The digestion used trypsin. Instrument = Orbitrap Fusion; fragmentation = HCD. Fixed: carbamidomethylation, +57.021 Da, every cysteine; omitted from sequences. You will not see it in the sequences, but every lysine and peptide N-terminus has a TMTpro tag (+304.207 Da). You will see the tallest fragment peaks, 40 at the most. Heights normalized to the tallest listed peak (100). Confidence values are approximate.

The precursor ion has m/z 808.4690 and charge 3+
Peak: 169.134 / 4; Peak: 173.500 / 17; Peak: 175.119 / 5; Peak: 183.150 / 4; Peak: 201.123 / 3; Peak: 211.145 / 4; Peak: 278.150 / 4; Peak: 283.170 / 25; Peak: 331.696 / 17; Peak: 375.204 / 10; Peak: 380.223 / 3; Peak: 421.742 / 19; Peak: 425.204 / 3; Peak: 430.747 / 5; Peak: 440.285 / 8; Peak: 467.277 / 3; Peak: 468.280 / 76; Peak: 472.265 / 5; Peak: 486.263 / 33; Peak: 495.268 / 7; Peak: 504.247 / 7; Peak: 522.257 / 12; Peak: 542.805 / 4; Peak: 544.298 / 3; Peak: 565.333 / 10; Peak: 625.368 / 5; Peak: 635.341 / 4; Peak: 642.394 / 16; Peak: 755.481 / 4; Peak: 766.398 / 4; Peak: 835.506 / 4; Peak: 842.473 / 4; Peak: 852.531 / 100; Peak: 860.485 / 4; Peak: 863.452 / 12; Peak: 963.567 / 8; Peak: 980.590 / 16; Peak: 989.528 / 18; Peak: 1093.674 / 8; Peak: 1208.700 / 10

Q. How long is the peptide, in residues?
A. 19 amino acid residues.

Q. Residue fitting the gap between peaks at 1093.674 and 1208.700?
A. Delta = 115.026; match: aspartate (D) (residue mass 115.027).

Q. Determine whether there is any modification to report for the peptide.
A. The answer is no.

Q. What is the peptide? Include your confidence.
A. {"YPPPTELLDLQPLPVSALR": "confident"}

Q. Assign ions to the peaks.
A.
y8 852.531
b1 468.280
b6 989.528
y9 980.590
y6 642.394
internal PPPTE 522.257
b2 565.333
y11 1208.700
a1 440.285
y10 1093.674
y9-NH3 963.567
y1 175.119
y6-NH3 625.368
b5-H2O 842.473
internal PL 211.145
internal PL-CO 183.150
internal PPPTEL 635.341
y8-NH3 835.506
b5 860.485
y7 755.481
internal PPTE 425.204

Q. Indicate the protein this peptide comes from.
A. U5 small nuclear ribonucleoprotein 200 kDa helicase (Snrnp200, Q6P4T2), residues 1295 to 1313.

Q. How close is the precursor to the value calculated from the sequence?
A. That is an error of +2.3 ppm, since the calculated m/z is 808.4672.

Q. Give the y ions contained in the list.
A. y1, y6, y7, y8, y9, y10 and y11.

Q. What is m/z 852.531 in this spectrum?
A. What appears at m/z 852.531 is y8, namely the last 8 residues (PLPVSALR), charge 1+.